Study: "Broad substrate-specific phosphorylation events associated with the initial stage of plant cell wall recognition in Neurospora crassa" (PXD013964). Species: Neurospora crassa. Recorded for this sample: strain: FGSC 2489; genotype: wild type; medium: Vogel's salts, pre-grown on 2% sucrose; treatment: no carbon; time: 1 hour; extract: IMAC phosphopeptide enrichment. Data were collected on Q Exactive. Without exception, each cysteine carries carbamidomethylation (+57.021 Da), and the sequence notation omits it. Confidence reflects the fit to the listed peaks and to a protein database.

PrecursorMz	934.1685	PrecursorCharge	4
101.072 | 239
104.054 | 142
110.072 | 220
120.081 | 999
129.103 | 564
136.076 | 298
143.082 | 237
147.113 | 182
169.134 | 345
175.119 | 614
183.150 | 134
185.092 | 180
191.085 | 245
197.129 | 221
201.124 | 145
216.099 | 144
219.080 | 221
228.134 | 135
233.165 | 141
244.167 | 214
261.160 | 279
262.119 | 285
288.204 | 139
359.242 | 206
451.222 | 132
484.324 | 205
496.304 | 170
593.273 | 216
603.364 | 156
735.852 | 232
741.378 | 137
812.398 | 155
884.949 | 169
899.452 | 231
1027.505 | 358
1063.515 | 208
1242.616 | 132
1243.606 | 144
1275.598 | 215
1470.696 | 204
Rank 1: none found
Precursor neutral mass: 3732.645 Da